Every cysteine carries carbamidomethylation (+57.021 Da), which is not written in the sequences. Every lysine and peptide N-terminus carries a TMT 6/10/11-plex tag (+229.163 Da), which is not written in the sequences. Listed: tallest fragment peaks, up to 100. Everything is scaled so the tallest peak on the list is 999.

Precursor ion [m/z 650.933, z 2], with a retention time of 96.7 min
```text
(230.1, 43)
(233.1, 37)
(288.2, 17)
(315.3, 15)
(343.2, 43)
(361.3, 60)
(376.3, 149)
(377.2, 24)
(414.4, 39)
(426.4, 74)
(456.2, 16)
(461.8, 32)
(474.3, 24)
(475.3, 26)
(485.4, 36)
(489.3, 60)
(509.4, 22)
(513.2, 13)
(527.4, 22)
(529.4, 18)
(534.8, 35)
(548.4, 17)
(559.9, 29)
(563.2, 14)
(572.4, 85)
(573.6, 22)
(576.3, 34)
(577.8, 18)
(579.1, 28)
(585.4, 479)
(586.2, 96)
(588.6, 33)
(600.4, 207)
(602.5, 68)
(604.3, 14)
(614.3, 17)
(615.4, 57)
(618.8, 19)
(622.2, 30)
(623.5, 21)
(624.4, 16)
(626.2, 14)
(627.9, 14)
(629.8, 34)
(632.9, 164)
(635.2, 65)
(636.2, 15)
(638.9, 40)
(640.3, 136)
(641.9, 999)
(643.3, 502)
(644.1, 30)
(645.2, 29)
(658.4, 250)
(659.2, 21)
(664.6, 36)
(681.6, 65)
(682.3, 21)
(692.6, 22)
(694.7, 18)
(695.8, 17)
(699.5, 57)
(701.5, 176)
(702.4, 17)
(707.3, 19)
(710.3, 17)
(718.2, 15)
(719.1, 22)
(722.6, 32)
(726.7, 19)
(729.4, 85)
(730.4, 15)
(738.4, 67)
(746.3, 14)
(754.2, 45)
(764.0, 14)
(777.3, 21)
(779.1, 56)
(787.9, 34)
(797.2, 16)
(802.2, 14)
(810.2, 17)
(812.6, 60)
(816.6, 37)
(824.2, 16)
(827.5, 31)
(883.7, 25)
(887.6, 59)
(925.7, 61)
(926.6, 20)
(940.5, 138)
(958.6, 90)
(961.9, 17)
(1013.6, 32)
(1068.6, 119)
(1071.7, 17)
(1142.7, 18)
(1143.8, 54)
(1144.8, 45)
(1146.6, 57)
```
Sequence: LAADVILK
Est. probability: 99%
PTMs: only the fixed ones
Chemical formula: C55[13C]8H111N11[15N]2O15
Theoretical neutral mass: 1299.8532 Da
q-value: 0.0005
From protein: Protein CIP2A (CIP2A, Q8TCG1)
Organism: Homo sapiens
Order taken from the database: none
Fragment annotation: 641.9 (p-H2O^2+); 585.4 (y3-NH3); 600.4 (b4); 701.5 (y4); 376.3 (y1); 586.2 (y3-NH3 M+1); 958.6 (y7); 572.4 (a4); 602.5 (y3); 925.7 (b7); 489.3 (y2); 812.6 (b6); 887.6 (y6); 699.5 (b5); 343.2 (b1); 414.4 (b2); 816.6 (y5); 485.4 (b3); 377.2 (y1 M+1); 926.6 (b7 M+1); 702.4 (y4 M+1)

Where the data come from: Material from Homo sapiens was analysed. Sample details: fraction: 18. Proteins were digested with trypsin. Acquisition: CID on Orbitrap Fusion Lumos. MS2 resolution: low (0.5 m/z tolerance).